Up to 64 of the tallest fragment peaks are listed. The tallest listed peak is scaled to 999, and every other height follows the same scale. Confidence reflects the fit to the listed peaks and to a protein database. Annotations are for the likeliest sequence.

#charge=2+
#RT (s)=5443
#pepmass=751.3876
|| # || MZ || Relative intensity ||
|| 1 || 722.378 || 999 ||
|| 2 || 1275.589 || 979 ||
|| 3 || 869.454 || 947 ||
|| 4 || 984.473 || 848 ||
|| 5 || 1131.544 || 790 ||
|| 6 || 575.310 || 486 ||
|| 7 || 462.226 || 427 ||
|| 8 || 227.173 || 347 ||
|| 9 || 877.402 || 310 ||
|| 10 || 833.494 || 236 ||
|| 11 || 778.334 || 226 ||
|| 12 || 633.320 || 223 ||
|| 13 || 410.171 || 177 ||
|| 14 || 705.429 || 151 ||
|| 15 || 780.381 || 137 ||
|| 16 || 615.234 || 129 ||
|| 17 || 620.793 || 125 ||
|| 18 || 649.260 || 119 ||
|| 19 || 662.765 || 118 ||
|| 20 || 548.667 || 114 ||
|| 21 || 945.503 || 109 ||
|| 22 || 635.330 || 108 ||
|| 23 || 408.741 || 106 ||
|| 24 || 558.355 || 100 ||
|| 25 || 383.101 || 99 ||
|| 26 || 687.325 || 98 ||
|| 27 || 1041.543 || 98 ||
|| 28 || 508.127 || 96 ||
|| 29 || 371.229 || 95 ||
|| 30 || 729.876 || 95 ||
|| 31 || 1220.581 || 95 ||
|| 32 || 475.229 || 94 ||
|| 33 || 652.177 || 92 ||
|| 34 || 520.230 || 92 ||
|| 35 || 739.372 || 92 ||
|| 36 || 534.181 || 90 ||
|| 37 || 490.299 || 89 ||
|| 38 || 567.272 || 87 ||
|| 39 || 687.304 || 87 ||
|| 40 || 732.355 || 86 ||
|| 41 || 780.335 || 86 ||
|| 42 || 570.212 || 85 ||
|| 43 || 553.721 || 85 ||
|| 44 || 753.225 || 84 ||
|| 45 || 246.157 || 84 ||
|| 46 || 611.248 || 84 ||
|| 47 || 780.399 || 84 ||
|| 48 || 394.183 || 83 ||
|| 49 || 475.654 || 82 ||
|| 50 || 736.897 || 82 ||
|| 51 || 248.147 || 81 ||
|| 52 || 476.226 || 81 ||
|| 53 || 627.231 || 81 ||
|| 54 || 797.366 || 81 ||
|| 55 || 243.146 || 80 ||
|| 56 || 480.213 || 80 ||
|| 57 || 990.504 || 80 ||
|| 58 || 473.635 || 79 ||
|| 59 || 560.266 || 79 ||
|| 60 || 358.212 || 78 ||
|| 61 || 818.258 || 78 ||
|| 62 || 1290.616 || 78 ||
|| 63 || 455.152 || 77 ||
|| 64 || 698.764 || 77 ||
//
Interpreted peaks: 722.378 = y6, 1275.589 = y11, 869.454 = y7, 984.473 = y8, 1131.544 = y9, 575.310 = y5, 462.226 = y4, 227.173 = b2, 633.320 = b6, 410.171 = int. FDF, 371.229 = b4, 246.157 = y2, 780.399 = b7
Sequence: LLGSFDFFITDAR (confidence 0.99)
Modified residues: none; Chemical formula: C71H104N16O20; Theoretical neutral mass: 1500.7613 Da; Precursor error: -0.4 ppm; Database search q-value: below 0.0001; Stretches of unproven order: G3-S4, T10-D11, A12-R13

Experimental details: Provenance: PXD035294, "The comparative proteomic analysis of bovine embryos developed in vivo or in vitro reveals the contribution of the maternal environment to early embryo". Organism of origin: Bos taurus. Digestion of the proteins employed trypsin. The mass spectrometer was timsTOF.